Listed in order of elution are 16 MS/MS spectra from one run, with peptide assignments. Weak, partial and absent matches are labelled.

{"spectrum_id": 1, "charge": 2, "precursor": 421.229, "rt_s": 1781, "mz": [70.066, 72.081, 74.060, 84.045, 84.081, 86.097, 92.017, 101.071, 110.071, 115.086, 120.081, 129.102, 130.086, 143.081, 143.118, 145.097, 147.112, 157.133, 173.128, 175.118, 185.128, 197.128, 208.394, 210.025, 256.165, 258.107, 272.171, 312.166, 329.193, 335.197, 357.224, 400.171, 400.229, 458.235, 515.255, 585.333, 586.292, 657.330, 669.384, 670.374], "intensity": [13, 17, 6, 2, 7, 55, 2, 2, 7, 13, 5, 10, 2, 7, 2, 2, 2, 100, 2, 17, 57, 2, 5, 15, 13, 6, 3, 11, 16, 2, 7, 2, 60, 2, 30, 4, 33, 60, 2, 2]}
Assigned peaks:
157.133,a2
657.330,y7
400.229,y4
185.128,b2
86.097,imm(L/I)
586.292,y6
515.255,y5
175.118,y1
329.193,y3
256.165,b3
70.066,imm(P)
115.086,int(AA-CO)
312.166,y3-NH3
143.081,int(AA)
258.107,int(AAD)
Best match: ALAADAPGR
Match probability: 99%
Chemical formula: C35H60N12O12
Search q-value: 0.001
Protein's organism: Amycolatopsis mediterranei
Neutral mass: 840.443 Da

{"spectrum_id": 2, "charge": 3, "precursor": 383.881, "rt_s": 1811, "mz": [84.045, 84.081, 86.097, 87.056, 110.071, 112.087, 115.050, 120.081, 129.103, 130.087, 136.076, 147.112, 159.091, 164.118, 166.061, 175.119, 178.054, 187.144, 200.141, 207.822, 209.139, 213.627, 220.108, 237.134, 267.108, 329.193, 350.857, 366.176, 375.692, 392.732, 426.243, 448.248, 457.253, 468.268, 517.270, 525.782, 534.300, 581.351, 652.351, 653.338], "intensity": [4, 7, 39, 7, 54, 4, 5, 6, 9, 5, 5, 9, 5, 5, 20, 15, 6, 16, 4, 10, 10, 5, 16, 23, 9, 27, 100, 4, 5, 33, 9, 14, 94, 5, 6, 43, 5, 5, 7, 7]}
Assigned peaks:
350.857,y8³⁺
457.253,y7²⁺
110.071,imm(H)
525.782,y8²⁺
86.097,imm(L/I)
392.732,y6²⁺
329.193,y3
237.134,b2
175.119,y1
448.248,y7-H2O²⁺
209.139,a2
267.108,int(HE)
517.270,y8-NH3²⁺
468.268,y4-NH3
581.351,y5-NH3
159.091,imm(W)
366.176,b3
112.087,imm(R-NH3)
84.045,imm(E-H2O)
Best match: VHEWLRPGR
Match probability: 99%
Chemical formula: C52H80N18O12
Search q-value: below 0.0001
Protein's organism: Amycolatopsis mediterranei
Neutral mass: 1148.621 Da

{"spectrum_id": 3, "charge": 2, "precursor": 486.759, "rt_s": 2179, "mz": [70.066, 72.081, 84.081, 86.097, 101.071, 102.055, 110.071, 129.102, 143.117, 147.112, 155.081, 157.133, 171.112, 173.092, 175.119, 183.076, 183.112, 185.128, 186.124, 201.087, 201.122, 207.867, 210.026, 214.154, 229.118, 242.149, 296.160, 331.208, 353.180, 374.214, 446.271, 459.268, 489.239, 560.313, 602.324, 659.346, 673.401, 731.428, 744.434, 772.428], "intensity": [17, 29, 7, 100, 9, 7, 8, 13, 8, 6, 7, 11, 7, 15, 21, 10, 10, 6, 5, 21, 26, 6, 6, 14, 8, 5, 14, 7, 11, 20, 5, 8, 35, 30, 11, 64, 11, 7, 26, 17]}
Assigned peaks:
86.097,imm(L/I)
659.346,y6
489.239,y4
201.122,int(LD-CO)
201.087,b2
175.119,y1
374.214,y3
772.428,y7
173.092,a2
296.160,b3-H2O
602.324,y5
353.180,b4-H2O
157.133,int(AL-CO)
183.076,b2-H2O
101.071,imm(Q)
229.118,int(LD)
143.117,int(LG-CO)
171.112,int(LG)
102.055,a1
185.128,int(AL)
242.149,int(ALG)
Best match: EALGLDAQR
Match probability: 99%
Chemical formula: C40H69N13O15
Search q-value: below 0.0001
Protein's organism: Amycolatopsis mediterranei
Neutral mass: 971.503 Da

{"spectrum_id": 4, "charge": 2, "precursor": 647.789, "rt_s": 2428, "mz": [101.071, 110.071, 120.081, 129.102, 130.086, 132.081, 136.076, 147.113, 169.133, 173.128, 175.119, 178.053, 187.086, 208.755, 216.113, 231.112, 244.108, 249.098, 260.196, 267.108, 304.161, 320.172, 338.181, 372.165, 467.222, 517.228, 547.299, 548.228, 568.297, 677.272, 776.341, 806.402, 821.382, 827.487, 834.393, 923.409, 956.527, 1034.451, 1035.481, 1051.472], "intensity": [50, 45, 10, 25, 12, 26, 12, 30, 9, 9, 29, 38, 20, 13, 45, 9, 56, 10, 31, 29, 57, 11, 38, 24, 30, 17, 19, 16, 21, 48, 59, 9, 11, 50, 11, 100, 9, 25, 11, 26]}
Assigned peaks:
923.409,y7
776.341,y6
304.161,y2
244.108,b2
101.071,imm(Q)
677.272,y5
216.113,a2
175.119,y1
1051.472,y8
372.165,b3
517.228,y8-H2O²⁺
548.228,y4
120.081,imm(F)
Best match: GWQFVEEDER
Match probability: 99%
Chemical formula: C57H79N15O20
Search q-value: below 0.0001
Protein's organism: Amycolatopsis mediterranei
Neutral mass: 1293.563 Da

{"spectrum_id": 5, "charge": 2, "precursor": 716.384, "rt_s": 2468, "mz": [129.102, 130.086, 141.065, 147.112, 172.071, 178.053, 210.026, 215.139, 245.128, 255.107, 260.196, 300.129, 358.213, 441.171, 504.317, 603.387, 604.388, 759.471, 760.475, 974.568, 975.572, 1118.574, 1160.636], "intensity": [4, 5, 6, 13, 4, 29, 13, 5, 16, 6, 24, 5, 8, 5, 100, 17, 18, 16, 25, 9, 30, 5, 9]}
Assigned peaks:
504.317,y4
260.196,y2
603.387,y5
759.471,y7
245.128,a3
147.112,y1
974.568,y9
358.213,int(PFL)
255.107,b3-H2O
141.065,b2-H2O
441.171,b5-NH3
300.129,int(NGQ)
130.086,y1-NH3
129.102,y1-H2O
172.071,int(NG)
Best match: GTNGQSQGVVPFLK
Match probability: 90%
Chemical formula: C63H102N18O20
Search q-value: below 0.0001
Protein's organism: Amycolatopsis mediterranei
Neutral mass: 1430.753 Da

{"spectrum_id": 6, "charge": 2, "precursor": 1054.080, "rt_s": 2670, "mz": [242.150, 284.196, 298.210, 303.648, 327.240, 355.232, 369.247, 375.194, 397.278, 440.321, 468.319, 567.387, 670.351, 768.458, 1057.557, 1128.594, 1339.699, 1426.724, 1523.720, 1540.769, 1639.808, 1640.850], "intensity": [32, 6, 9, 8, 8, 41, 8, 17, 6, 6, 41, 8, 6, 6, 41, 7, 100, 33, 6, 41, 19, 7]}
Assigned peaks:
1339.699,y14
355.232,b4
1540.769,y16
1057.557,y10
468.319,b5
1426.724,y15
242.150,b3
1639.808,y17
375.194,y3
298.210,int(ALL)
567.387,b6
327.240,a4
1128.594,y11
1523.720,y16-NH3
284.196,int(VAL)
440.321,a5
768.458,b8
397.278,int(VALL)
670.351,y14²⁺
Best match: AVALLVNSPGGAPTQSGLVAER
Match probability: 90%
Chemical formula: C91H155N27O30
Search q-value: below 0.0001
Protein's organism: Amycolatopsis mediterranei
Neutral mass: 2106.145 Da

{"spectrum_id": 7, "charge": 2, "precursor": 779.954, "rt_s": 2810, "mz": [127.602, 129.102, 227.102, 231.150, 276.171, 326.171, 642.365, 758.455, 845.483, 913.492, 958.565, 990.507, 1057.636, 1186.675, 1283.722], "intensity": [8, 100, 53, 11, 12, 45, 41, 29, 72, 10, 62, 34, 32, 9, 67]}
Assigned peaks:
845.483,y8
1283.722,y12
958.565,y9
227.102,int(PE)
326.171,int(PEV)
642.365,y12²⁺
1057.636,y10
758.455,y7
276.171,b2
1186.675,y11
Best match: KFPEVLSGLQVVSR
Match probability: 90%
Chemical formula: C71H119N19O20
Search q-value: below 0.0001
Protein's organism: Amycolatopsis mediterranei
Neutral mass: 1557.893 Da

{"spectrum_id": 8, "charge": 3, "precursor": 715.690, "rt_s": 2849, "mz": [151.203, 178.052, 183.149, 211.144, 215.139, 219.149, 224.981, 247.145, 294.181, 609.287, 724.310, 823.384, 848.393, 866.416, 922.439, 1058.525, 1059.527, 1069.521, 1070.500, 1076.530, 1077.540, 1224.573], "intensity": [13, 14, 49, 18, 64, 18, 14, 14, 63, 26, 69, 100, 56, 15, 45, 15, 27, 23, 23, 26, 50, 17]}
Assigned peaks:
823.384,y7
724.310,y6
215.139,a2
294.181,y2
848.393,b8-H2O
183.149,int(PL-CO)
922.439,y8
1059.527,b10-NH3
1076.530,b10
609.287,y5
1069.521,y9
219.149,int(FV-CO)
211.144,int(PL)
1058.525,b10-H2O
866.416,b8
247.145,int(FV)
Best match: ELAEQHGTPLFVVDEADFK
Match probability: 90%
Chemical formula: C97H145N23O32
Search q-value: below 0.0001
Protein's organism: Amycolatopsis mediterranei
Neutral mass: 2144.048 Da

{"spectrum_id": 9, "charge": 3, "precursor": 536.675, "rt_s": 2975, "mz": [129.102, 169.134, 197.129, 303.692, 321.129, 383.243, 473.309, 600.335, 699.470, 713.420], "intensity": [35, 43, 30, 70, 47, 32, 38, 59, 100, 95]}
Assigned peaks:
699.470,y6
713.420,b7
600.335,b6
169.134,int(PV-CO)
473.309,y4
129.102,y1-H2O
197.129,int(PV)
Best match: KTLEAGLPVILLVNK
Match probability: 90%
Chemical formula: C75H134N18O20
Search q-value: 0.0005
Protein's organism: Amycolatopsis mediterranei
Neutral mass: 1607.003 Da

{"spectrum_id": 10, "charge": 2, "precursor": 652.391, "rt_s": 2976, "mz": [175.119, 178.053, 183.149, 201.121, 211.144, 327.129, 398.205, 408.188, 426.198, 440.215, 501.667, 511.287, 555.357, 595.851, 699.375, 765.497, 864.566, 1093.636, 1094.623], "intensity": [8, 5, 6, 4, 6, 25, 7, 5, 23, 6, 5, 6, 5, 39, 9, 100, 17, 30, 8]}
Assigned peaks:
765.497,y7
595.851,y12²⁺
1093.636,y11
327.129,int(PGGD)
426.198,int(PGGDV)
864.566,y8
175.119,y1
183.149,a2
211.144,b2
440.215,b5
555.357,y5
Best match: LPGGDVPLGPLLR
Match probability: 99%
Chemical formula: C60H102N16O16
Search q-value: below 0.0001
Protein's organism: Amycolatopsis mediterranei
Neutral mass: 1302.767 Da

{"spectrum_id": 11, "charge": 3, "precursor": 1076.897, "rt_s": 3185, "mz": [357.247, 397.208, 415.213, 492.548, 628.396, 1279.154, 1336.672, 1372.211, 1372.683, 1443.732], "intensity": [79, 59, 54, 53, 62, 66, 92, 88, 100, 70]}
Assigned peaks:
1336.672,y26²⁺
1372.211,y27²⁺
357.247,y3
1279.154,y25²⁺
628.396,y6
397.208,b4-H2O
415.213,b4
Best match: ETIAAADGDTVTLGFRPEALEVATGDGTLPIK
Match probability: 60%
Neutral mass: 3227.669 Da

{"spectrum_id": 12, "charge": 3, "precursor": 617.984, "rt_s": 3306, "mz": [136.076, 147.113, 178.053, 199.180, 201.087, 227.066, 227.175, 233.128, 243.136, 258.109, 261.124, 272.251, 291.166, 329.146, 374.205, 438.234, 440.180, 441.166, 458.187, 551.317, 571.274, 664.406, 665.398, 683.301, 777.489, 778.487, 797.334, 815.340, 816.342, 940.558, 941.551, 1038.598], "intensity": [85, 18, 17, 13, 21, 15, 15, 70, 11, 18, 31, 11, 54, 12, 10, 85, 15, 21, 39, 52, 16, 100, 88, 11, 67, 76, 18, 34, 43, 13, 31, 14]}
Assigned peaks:
664.406,y6
136.076,imm(Y)
438.234,y4
233.128,int(PY-CO)
777.489,y7
291.166,y3
551.317,y5
458.187,b4
815.340,b7
261.124,int(PY)
441.166,b4-NH3
201.087,int(EA)
147.113,y1
797.334,b7-H2O
258.109,b2
571.274,b5
440.180,b4-H2O
227.175,int(IL)
199.180,int(IL-CO)
940.558,y8
329.146,b3
243.136,int(EL)
374.205,int(PYI)
Best match: QEAELEDPYILLFGSK
Match probability: 99%
Chemical formula: C85H130N18O28
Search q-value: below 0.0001
Protein's organism: Amycolatopsis mediterranei
Neutral mass: 1850.930 Da

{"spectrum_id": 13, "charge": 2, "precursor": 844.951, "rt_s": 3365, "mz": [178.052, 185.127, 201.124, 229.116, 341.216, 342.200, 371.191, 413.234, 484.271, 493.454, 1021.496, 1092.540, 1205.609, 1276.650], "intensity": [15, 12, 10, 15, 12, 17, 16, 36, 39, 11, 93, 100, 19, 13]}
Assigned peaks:
1092.540,y10
1021.496,y9
484.271,b5
413.234,b4
1205.609,y11
342.200,b3
371.191,int(ELQ)
229.116,b2
1276.650,y12
185.127,int(IA)
201.124,a2
Best match: DLIAAIAGQYAELQGR
Match probability: 90%
Chemical formula: C74H121N21O24
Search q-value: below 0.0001
Protein's organism: Amycolatopsis mediterranei
Neutral mass: 1687.887 Da

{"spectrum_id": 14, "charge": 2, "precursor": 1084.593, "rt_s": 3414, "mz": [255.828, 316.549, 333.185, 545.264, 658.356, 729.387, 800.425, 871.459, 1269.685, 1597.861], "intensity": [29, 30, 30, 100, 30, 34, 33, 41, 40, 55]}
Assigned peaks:
545.264,y5
871.459,y9
729.387,y7
800.425,y8
658.356,y6
333.185,y3
Best match: VASGASVSQLIANVAAALPDGTR
Match probability: 90%
Chemical formula: C92H158N28O32
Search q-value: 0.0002
Protein's organism: Amycolatopsis mediterranei
Neutral mass: 2167.171 Da

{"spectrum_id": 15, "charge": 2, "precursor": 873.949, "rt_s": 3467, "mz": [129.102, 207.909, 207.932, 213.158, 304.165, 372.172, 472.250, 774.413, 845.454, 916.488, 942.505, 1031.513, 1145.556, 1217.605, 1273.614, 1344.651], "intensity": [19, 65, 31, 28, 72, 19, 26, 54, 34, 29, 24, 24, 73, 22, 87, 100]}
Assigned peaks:
1344.651,y14
1273.614,y13
1145.556,y11
304.165,b3
774.413,y7
845.454,y8
916.488,y9
472.250,int(WLAT)
1031.513,y10
Best match: FGVVAGANDAAGWLATAR
Match probability: 90%
Chemical formula: C78H119N23O23
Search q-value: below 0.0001
Protein's organism: Amycolatopsis mediterranei
Neutral mass: 1745.883 Da

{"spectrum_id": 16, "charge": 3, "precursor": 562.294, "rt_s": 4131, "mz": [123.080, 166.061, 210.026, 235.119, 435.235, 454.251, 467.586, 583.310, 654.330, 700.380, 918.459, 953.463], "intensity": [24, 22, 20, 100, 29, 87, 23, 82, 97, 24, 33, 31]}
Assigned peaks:
235.119,int(PH)
654.330,y6
454.251,y4
583.310,y11²⁺
918.459,b9
953.463,y9
700.380,y13²⁺
Best match: ADVPHLVDALAEHAAR
Match probability: 90%
Chemical formula: C73H117N23O23
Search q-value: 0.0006
Protein's organism: Amycolatopsis mediterranei
Neutral mass: 1683.860 Da

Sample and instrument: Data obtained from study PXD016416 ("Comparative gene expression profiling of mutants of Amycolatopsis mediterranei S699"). The sample material stems from Amycolatopsis mediterranei S699. Recorded for this sample: material: cells. Protease for the digest: trypsin. Spectra from Q Exactive.